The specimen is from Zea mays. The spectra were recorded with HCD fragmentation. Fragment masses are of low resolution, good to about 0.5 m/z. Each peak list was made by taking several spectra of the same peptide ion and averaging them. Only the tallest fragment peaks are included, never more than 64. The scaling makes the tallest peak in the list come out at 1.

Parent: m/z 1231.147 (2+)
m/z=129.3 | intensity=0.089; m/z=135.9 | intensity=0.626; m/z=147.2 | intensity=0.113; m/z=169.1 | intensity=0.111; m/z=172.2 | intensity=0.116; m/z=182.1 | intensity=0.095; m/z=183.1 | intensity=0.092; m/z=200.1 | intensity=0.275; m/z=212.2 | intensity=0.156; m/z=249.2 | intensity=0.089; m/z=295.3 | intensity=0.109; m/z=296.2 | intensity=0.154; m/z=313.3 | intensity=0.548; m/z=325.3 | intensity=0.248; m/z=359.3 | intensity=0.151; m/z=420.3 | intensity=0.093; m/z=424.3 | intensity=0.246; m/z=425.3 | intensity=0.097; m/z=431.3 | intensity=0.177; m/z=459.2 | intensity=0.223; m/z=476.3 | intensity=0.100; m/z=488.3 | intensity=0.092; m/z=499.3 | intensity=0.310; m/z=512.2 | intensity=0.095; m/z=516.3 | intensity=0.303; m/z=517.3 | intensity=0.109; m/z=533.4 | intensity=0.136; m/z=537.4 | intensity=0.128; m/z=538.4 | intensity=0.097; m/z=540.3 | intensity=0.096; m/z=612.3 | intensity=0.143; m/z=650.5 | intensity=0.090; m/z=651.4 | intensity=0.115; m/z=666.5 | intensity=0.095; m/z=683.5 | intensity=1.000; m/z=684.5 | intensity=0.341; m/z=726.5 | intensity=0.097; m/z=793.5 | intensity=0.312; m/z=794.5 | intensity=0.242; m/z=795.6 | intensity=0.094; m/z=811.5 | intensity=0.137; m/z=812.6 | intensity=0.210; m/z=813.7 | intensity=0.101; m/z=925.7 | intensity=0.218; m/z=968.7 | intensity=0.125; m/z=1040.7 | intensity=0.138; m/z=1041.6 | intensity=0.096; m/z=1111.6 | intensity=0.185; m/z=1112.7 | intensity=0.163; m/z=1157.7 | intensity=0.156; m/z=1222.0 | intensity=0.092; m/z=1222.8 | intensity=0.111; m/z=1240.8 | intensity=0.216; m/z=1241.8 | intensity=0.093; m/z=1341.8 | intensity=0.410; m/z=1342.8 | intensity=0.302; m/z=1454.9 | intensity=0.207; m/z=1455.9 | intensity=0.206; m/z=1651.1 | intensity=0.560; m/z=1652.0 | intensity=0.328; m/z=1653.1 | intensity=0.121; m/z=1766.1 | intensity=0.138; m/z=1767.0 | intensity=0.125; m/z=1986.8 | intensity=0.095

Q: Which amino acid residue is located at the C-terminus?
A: Lysine (K).

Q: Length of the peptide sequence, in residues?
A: 22 residues long.

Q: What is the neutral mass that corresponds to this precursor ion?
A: First m/z − 1.00728, then × 2: 2460.279 Da.

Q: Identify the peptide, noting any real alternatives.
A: QALYGYDPVLTEADLEPNIVIK 99%

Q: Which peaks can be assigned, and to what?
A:
y6 683.5
y15 1651.1
b3 313.3
y12 1341.8
y6 isotope 684.5
y15 isotope 1652.0
b7-H2O 793.5
b5-NH3 516.3
y12 isotope 1342.8
b2 200.1
b4-NH3 459.2
y8 925.7
y11 1240.8
y7 812.6
y13 1454.9
y13 isotope 1455.9
y10 1111.6
y10 isotope 1112.7
b3-NH3 296.2
y3 359.3
y9 1040.7
y16 1766.1
b7 811.5
b5 533.4
y16 isotope 1767.0
a2 172.2
y1 147.2
b5-NH3 isotope 517.3
b3-H2O 295.3
y7 isotope 813.7
b4 476.3
y9 isotope 1041.6
y6-NH3 666.5
b2-H2O 182.1
y11 isotope 1241.8

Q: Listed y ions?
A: y1, y3, y6, y7, y8, y9, y10, y11, y12, y13, y15 and y16.

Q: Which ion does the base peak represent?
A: Peak m/z 683.5 -> y6: the last 6 residues (PNIVIK), charge 1+.